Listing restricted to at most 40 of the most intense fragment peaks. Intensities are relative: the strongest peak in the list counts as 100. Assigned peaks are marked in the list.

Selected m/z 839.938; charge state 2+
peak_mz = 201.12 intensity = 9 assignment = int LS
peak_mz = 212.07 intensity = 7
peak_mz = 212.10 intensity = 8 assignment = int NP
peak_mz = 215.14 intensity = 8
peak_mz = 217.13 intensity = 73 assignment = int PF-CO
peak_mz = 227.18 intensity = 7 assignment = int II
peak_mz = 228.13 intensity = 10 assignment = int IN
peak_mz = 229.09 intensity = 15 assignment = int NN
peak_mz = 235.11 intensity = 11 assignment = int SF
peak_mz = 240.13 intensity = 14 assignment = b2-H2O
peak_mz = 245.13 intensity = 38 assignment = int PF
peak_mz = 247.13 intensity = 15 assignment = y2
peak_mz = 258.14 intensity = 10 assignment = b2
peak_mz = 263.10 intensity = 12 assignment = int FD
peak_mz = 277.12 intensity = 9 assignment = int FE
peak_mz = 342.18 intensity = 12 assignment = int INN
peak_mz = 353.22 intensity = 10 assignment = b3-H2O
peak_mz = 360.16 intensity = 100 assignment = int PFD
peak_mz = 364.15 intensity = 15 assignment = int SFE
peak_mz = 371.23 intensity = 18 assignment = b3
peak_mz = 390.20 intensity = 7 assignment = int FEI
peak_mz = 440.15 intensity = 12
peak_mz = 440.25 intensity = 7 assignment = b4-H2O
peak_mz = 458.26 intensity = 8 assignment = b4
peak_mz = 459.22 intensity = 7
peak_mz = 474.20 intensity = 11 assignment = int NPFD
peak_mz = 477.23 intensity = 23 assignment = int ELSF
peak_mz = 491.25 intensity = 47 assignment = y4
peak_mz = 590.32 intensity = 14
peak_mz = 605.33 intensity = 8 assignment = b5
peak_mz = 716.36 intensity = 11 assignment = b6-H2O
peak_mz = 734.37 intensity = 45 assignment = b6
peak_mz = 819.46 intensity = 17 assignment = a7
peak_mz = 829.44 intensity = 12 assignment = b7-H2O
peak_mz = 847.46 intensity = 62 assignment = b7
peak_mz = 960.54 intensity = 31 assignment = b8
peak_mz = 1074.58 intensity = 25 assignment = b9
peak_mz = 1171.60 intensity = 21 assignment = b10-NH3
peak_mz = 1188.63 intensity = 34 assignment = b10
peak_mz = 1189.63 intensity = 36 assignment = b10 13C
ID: KELSFEIINNPFDL
Chance of being right: 99%
Alternatives: none
PTMs: none
Formula: C78H119N17O24
Calculated mass: 1677.8614 Da
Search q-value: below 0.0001
Taxon: Chlorobaculum tepidum
Neutral mass: 1677.861 Da
Residues the ladder does not order: K1-E2, P11-F12, D13-L14

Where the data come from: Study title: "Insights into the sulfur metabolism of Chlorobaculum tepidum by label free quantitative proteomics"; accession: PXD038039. The sample material stems from Chlorobaculum tepidum TLS. Recorded for this sample: material: whole cell lysate; time: 40 hours post incubation. For digestion, trypsin was used. The method of fragmentation was HCD.